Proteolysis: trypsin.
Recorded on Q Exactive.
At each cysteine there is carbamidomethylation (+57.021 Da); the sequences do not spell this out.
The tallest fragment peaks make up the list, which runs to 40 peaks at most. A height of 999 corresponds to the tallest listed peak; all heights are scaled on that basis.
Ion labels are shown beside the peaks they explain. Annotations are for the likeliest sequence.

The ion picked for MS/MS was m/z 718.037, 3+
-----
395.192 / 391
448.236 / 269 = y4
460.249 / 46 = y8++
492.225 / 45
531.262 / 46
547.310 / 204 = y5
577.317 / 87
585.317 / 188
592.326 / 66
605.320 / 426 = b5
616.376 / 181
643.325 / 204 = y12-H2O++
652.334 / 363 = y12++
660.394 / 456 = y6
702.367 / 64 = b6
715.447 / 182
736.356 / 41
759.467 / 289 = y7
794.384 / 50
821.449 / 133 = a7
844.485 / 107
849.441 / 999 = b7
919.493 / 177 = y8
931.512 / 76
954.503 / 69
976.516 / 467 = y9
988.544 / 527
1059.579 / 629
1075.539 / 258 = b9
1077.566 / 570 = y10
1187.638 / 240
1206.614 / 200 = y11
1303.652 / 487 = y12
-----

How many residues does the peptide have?
19 residues in total.

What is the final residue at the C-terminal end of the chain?
It is lysine (K).

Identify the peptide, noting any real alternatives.
- WAHPIPFPETGCVLVATEK | high, 99%
Apparently also in the isolation window: FVQAGSEVSALLGR (2+, m/z 717.39): 616.376: y6; 715.447: y7; 844.485: y8; 988.544: y10; 1059.579: y11; 1187.638: y12